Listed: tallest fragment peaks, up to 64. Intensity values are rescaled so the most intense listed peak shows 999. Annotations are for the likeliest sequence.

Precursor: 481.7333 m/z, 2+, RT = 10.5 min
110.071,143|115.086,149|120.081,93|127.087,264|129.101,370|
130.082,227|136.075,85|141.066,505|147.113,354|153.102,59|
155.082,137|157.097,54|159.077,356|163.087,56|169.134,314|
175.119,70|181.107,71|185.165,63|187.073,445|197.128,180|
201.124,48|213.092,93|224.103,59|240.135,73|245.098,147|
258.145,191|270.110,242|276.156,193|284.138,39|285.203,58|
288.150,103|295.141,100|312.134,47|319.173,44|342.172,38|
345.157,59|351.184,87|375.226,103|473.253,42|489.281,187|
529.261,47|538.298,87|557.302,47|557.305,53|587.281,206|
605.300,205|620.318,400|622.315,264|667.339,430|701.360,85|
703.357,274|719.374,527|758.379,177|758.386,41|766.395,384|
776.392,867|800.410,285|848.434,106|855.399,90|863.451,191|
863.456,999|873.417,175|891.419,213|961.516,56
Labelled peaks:
y1+ +K: 147.113
y2+ +E: 276.156
y3+ +V: 375.226
y5+ +W[+3.9949]G: 622.315
y6+ +P: 719.374
y7+ +G: 776.392
y8+ +D: 891.419
b2+ +AD: 187.073
y1-H2O+: 129.101
y2-H2O+: 258.145
y5-NH3+: 605.300
y6-H2O+: 701.360
y6-H2O++: 351.184
y7-H2O+: 758.386
y8-H2O+: 873.417
a2+: 159.077
internal-DGP: 270.110
internal-GPW[+3.9949]: 345.157
Rank 1: ADGPW[+3.9949]GVEK, probability 0.85
Elemental formula: C42H63N11O15
Mass error: +1.6 ppm
Residues the ladder does not order: W5-G6

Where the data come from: Digestion protease: trypsin.